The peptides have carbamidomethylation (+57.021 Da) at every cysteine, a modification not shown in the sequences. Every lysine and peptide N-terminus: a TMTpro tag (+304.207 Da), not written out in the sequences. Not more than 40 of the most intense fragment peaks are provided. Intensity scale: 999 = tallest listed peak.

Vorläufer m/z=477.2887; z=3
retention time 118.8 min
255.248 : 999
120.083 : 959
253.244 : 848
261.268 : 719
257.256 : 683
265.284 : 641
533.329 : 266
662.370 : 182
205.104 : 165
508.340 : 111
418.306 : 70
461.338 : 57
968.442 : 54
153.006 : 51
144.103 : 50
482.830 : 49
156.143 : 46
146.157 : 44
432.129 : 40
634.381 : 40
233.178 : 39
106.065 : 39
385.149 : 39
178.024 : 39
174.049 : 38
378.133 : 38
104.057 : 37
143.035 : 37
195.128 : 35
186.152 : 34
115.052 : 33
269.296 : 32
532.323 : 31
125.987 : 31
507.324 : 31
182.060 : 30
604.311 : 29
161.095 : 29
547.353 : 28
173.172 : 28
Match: IDEFIGK
How sure: very likely
Calculated mass: 1428.8474 Da
Intensity explained: 24%
Measured neutral mass: 1428.844 Da
Stretches of unproven order: F4-I5, G6-K7
Peak annotations:
immonium F	120.083
b1	418.306
y2	508.340
b2	533.329
a3	634.381
b3	662.370

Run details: Biological source: Cricetulus griseus. The sample was digested using trypsin. The peptides were measured on timsTOF Pro.